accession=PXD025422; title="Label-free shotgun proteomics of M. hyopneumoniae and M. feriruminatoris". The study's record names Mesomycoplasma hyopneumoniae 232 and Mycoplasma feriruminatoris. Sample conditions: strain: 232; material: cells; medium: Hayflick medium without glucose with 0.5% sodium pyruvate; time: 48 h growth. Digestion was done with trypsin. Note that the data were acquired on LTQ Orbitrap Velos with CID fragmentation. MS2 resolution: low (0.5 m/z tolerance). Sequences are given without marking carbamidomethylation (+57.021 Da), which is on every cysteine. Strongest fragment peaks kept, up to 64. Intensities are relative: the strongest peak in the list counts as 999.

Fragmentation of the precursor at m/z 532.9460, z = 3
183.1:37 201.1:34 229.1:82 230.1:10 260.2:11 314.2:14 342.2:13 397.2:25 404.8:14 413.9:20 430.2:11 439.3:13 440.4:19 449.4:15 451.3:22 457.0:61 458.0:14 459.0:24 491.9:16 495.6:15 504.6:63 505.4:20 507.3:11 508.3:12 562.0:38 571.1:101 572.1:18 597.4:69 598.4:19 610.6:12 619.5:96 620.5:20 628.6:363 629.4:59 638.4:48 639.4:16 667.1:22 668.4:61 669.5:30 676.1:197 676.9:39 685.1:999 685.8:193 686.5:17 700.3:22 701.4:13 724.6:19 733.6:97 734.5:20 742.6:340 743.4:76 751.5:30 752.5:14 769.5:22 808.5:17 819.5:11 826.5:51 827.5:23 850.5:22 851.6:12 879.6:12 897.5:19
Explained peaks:
201.1  a2
229.1  b2
397.2  y3
413.9  y8^2
571.1  y11^2
597.4  y5
598.4  y5 13C
619.5  y12-18^2
628.6  y12^2
668.4  y6
676.1  y13-18^2
685.1  y13^2
700.3  b6
701.4  b6 13C
733.6  y14-18^2
742.6  y14^2
751.5  y7-18
752.5  y7-18 13C
769.5  y7
826.5  y8
827.5  y8 13C
Possible sequences:
1) LDIDDQAGTASIHLK - 99%
Precursor error: +0.4 ppm
Bonds covered: 10 of 14
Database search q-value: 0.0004
Protein match: P110 membrane protein (p110, Q600G1)
Protein positions: 385-399
Protein's organism: Mesomycoplasma hyopneumoniae
Observed mass: 1595.816 Da
Order not shown by the fragments: D5-Q6, S11-I12, H13-K15